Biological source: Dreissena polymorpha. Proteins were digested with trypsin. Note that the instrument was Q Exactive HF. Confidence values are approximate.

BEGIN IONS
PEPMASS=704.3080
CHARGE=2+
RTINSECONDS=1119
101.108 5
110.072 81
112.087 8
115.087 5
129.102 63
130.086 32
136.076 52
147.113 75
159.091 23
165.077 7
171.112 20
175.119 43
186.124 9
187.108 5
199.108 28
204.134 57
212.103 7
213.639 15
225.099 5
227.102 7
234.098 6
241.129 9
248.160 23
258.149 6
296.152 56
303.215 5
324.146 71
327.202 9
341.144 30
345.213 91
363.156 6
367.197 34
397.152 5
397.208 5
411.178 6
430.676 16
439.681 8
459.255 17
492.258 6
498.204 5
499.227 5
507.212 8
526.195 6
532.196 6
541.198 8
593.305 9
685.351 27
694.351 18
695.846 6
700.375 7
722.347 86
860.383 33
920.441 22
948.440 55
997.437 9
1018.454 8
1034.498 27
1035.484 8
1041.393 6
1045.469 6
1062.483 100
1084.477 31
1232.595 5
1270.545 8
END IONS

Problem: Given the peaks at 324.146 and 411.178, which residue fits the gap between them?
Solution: The difference is 87.032, which corresponds to serine (S), residue mass 87.032.

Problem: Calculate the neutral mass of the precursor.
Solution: The expression (m/z − 1.00728) × 2 evaluates to 1406.601 Da.

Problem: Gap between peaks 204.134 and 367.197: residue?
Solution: Subtraction gives 163.063, which matches the residue mass of tyrosine (Y) (163.063).

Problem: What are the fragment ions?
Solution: immonium H 110.072, y1 147.113, b2 324.146, y1-H2O 129.102, y2 204.134, a2 296.152, immonium Y 136.076, y3 367.197, y8 860.383, y1-NH3 130.086, y10 1084.477, immonium W 159.091, b8-H2O++ 430.676, y9 997.437, y2-H2O 186.124, b8++ 439.681, y11 1270.545, b3 411.178, int(SH) 225.099, y2-NH3 187.108, y9++ 499.227, immonium K 101.108

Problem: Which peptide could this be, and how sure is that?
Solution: {"HWSHGDGTYYGK": "confident, 99%"}
Probable second peptide in the scan: TRYATEPENPTK, 2+, precursor 703.85. Ions: y2 248.160, y3 345.213, y4 459.255, b4 492.258, b5 593.305, y6 685.351, b6 722.347, b8 948.440, b9 1062.483